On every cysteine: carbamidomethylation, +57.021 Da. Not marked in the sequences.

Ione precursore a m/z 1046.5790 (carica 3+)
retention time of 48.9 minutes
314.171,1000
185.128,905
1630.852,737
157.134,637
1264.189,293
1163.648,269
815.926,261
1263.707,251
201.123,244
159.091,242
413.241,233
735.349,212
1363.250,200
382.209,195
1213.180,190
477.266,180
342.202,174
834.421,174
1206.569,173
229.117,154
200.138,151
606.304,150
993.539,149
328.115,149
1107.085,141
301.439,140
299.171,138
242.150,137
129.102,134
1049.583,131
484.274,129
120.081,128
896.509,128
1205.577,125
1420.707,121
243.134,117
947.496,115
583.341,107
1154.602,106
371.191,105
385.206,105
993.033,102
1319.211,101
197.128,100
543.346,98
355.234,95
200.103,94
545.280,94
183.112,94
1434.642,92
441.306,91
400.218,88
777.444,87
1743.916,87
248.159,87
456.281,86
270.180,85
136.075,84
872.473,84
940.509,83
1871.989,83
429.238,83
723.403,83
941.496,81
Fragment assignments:
ion	m/z
y2	248.16
y4	477.27
y5	606.30
y6	735.35
y7	834.42
y8	947.50
y10	1205.58
y12	1420.71
y14	1630.85
y14²⁺	815.93
y15	1743.92
y15²⁺	872.47
y16	1871.99
y17²⁺	993.03
y18²⁺	1049.58
y19²⁺	1107.09
y20²⁺	1163.65
y21²⁺	1213.18
y22²⁺	1263.71
y24²⁺	1363.25
b2	185.13
b3	314.17
b4	413.24
b5	484.27
y1-H2O	129.10
y23-NH3²⁺	1319.21
a2	157.13
a5	456.28
internal-TV-H2O	183.11
internal-AQ	200.10
internal-TV	201.12
internal-EV	229.12
internal-LQ	242.15
internal-LE	243.13
internal-VAQ	299.17
internal-LEV	342.20
internal-ILQ	355.23
internal-VAQT	400.22
y17²⁺+i	993.54
Best match: ALEVAQTVIDILQLPISKEELVEETQTK
Certainty: 99%
Other contenders: none found
Modified residues: none; Protein match: Pseudouridine 5'-phosphatase (PUDP, F6Q1R8); Protein positions: 57-84; Taxon: Equus caballus; Order taken from the database: A1-L2, P15-I16, S17-K18, T25-Q26, T27-K28

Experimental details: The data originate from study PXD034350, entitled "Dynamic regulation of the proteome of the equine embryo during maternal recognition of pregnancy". The sample analysed here came from Equus caballus. Sample conditions: material: embryo (conceptus). Digestion was done with trypsin. Instrument: Q Exactive HF; fragmentation: HCD.